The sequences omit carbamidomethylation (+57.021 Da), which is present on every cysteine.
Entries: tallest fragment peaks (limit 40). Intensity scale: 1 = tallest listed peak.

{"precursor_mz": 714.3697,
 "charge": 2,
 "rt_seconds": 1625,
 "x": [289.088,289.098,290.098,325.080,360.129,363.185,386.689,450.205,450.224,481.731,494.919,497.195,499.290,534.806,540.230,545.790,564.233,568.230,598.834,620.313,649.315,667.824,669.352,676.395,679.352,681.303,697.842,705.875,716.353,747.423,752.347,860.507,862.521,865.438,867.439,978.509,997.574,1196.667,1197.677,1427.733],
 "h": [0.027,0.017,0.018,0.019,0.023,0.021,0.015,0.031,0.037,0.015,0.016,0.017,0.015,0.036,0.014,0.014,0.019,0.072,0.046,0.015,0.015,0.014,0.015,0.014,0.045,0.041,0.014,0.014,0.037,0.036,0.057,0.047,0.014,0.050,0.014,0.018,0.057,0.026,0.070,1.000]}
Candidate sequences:
#1 ACGAAHLALISTDK (very strong)
Modified residues: only the fixed ones
Calculated monoisotopic mass: 1426.7238 Da
Error: +0.7 ppm
Intensity explained: 77%
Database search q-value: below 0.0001
Source protein: UDP-N-acetylglucosamine 4,6-dehydratase/UDP-D-quinovosamine 4-dehydrogenase (CCNA_03316, A0A0H3CEK5)
Residues: 399-412
Order not shown by the fragments: A1-C2, T12-K14
Assigned peaks: 289.098 [b3]; 360.129 [b4]; 363.185 [y3]; 450.224 [y4]; 499.290 [y9++]; 534.806 [y10++]; 568.230 [b6]; 598.834 [y12++]; 676.395 [y6]; 681.303 [b7]; 747.423 [y7]; 752.347 [b8]; 860.507 [y8]; 865.438 [b9]; 978.509 [b10]; 997.574 [y9]; 1196.667 [y12]; 1427.733 [precursor]

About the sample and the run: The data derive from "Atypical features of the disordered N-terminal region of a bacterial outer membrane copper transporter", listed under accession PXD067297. Species of origin: Caulobacter vibrioides NA1000. The sample: strain: NA1000; medium: PYE. Enzyme used for proteolysis: trypsin. These spectra were measured on timsTOF Pro.